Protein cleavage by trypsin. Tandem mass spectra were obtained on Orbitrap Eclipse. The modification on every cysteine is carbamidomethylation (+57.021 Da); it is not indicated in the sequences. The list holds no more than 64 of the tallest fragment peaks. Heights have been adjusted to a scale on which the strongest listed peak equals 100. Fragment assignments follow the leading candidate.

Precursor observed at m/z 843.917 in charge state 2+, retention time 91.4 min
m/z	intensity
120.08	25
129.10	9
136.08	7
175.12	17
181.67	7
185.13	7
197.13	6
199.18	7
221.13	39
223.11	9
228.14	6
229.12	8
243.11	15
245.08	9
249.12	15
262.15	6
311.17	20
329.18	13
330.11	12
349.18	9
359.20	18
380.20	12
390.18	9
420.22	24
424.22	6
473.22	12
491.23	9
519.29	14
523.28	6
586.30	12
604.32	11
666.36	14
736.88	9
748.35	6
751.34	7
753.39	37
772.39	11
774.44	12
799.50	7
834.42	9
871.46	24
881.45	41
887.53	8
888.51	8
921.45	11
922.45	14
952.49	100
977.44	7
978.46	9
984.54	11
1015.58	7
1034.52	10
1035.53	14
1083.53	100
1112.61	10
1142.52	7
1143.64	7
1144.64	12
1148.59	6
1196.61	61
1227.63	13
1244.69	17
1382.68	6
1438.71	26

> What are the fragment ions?
y1 +R = 175.12; y2 +S = 262.15; y3 +S = 349.18; y4 +A = 420.22; y5 +V = 519.29; y6 +F = 666.36; y7 +S = 753.39; y8 +Q = 881.45; y9 +A = 952.49; y10 +M = 1083.53; y11 +L = 1196.61; y14 +GGQ = 1438.71; b2 +TF = 249.12; b5 +GGQ = 491.23; b6 +L = 604.32; b5-H2O = 473.22; b6-H2O = 586.30; a2 = 221.13; GGQ internal = 243.11; FGGQ internal = 390.18; F immonium = 120.08

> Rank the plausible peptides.
TFGGQLMAQSFVASSR, near certain
Apparently also in the isolation window: EAM[Oxidation]LDQIVNDALPSR [z=2] - y3 = 359.20; y7 = 772.39; y8 = 871.46; y10 = 1112.61; y11 = 1227.63